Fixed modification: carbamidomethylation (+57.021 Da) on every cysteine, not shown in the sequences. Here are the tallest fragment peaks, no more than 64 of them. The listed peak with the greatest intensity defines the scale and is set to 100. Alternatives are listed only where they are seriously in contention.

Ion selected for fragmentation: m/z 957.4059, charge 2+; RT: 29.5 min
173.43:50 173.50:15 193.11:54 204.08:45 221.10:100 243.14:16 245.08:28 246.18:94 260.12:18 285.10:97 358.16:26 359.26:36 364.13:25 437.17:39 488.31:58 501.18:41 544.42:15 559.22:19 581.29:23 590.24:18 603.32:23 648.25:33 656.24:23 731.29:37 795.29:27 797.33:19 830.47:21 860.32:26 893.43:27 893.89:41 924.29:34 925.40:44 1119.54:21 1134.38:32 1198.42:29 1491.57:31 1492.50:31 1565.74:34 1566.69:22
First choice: HM[Oxidation]SEFM[Oxidation]ECNLDELVK
Conf.: 99%
Next best: none close
PTMs: oxidation on M2 and oxidation on M6
Chemical formula: C79H124N20O29S3
Monoisotopic mass: 1912.8005 Da
Precursor mass error: -1.7 ppm
Matched intensity: 42%
Protein: Proteasome subunit alpha type-1 (Psma1, Q9R1P4)
Taxon: Mus musculus
Order taken from the database: H1-M2, S3-E4, E7-C8, N9-L10, V14-K15
Marked peaks:
173.43 50 ?
173.50 15 ?
193.11 54 ?
204.08 45 ?
221.10 100 b2-CH4SO+
243.14 16 ?
245.08 28 ?
246.18 94 y2+
260.12 18 ?
285.10 97 b2+
358.16 26 internal LDE
359.26 36 y3+
364.13 25 ?
437.17 39 ?
488.31 58 y4+
501.18 41 b4+
544.42 15 ?
559.22 19 ?
581.29 23 ?
590.24 18 ?
603.32 23 ?
648.25 33 b5+
656.24 23 b10++
731.29 37 ?
795.29 27 b6+
797.33 19 ?
830.47 21 y7+
860.32 26 ?
893.43 27 ?
893.89 41 ?
924.29 34 ?
925.40 44 ?
1119.54 21 y9+
1134.38 32 ?
1198.42 29 ?
1491.57 31 ?
1492.50 31 ?
1565.74 34 ?
1566.69 22 ?

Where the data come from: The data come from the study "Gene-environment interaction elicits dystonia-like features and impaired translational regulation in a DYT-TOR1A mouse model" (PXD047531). The specimen is from Mus musculus. Sample conditions: material: cerebral cortex; treatment: naive (no nerve injury); fraction: 5. Protease used: trypsin. Precursors were fragmented using HCD; instrument: Orbitrap Fusion.